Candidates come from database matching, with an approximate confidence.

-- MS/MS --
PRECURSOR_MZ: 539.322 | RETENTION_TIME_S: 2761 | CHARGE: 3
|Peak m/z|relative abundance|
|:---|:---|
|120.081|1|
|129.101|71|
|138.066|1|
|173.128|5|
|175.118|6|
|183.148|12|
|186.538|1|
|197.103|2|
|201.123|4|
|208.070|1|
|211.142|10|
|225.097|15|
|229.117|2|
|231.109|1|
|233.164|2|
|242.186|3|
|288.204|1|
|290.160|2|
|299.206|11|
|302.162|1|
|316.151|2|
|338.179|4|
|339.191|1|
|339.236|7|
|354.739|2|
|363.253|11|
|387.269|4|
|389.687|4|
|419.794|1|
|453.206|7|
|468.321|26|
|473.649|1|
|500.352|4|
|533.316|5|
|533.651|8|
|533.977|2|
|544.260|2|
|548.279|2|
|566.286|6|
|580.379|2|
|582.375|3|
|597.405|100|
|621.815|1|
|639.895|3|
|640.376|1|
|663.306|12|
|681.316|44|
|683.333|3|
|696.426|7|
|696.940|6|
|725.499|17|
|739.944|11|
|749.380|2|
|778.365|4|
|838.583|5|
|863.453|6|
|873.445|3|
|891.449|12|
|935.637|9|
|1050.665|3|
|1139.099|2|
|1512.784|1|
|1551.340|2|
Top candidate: HSIDLDPLKPIVLR (confidence 0.99)
PTMs: none
Chemical formula: C74H126N20O20
Calculated monoisotopic mass: 1614.9457 Da
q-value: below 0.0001
Species: Caenorhabditis elegans
Residues whose order the peaks leave open: none
Ions assigned: 597.405 is y5 | 681.316 is b6 | 468.321 is y8^2 | 725.499 is y6 | 225.097 is b2 | 183.148 is int. PL-28 | 891.449 is b8 | 663.306 is b6-18 | 299.206 is y5^2 | 739.944 is y13^2 | 363.253 is y6^2 | 211.142 is int. PL | 935.637 is y8 | 533.651 is prec-17^3 | 453.206 is b4 | 696.426 is y12^2 | 339.236 is int. PLK | 175.118 is y1 | 566.286 is b5 | 863.453 is a8 | 173.128 is int. SI-28 | 838.583 is y7 | 533.316 is prec-18^3 | 387.269 is y3 | 201.123 is int. SI | 778.365 is b7 | 500.352 is y4 | 389.687 is b7^2 | 338.179 is b3 | 873.445 is b8-18 | 242.186 is int. LK | 639.895 is y11^2 | 582.375 is y10^2 | 1050.665 is y9 | 548.279 is b5-18 | 229.117 is int. ID | 354.739 is y6-17^2 | 316.151 is int. SID | 197.103 is a2 | 580.379 is y5-17 | 419.794 is y7^2 | 288.204 is y2

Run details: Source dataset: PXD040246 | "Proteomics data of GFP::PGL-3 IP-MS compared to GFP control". The specimen is from Caenorhabditis elegans. Experimental condition: material: embryos; treatment: heat stress (26 °C); extract: GFP-Trap immunoprecipitation. For digestion, trypsin was used. Fragment spectra were generated by HCD and measured on Orbitrap Exploris 480.